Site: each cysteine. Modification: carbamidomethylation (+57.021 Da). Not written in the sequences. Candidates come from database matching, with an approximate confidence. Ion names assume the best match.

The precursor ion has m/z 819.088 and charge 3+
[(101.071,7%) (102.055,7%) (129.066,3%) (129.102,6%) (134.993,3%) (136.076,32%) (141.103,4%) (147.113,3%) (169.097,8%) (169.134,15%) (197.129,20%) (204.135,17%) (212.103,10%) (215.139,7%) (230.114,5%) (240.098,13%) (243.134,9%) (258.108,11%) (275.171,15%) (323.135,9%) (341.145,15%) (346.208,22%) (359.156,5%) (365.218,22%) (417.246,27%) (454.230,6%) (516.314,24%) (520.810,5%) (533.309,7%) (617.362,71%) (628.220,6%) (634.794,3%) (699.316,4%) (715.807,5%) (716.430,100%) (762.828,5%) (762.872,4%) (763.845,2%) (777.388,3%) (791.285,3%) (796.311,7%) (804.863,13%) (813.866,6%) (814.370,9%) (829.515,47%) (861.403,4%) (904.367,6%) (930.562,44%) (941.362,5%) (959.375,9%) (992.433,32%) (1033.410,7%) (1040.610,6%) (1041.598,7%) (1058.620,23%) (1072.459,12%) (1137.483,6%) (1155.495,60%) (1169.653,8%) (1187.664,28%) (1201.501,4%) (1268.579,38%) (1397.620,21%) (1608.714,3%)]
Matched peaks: 716.430 y8, 617.362 y7, 1155.495 b12, 829.515 y9, 930.562 y10, 1268.579 b13, 136.076 Y immonium, 992.433 b11, 1187.664 y12, 417.246 y5, 516.314 y6, 1058.620 y11, 365.218 b4, 346.208 y4, 1397.620 b14, 197.129 b2, 204.135 y2, 169.134 a2, 341.145 int EQT-H2O, 275.171 y3, 240.098 int EQ-H2O, 258.108 int EQ, 212.103 int QT-H2O, 243.134 int IE, 1169.653 y12-H2O, 169.097 int PA, 1041.598 y11-NH3, 101.071 Q immonium, 533.309 b6, 102.055 E immonium, 215.139 int TL, 129.102 y1-H2O, 1040.610 y11-H2O, 1137.483 b12-H2O, 359.156 int EQT, 230.114 int QT, 520.810 y11-H2O²⁺, 141.103 int PA-CO, 1608.714 b16-H2O, 129.066 int AG, 147.113 y1
Assignment: PVPAPAGGDDDYIEQTLVTVAAAGK (0.99)
PTMs: none | Chemical formula: C108H171N27O38 | Theoretical neutral mass: 2454.2278 Da | Share of listed intensity explained: 86% | Backbone bonds with an ion: 17 of 24 | Source protein: Transcriptional repressor protein YY1 (YY1, P25490) | Protein positions: 134-158 | Taxon: Homo sapiens | Observed mass: 2454.242 Da | Order not shown by the fragments: P1-V2, P3-A4, P5-A6, G7-D11

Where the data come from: Sample species: Homo sapiens. Fragmentation used: HCD.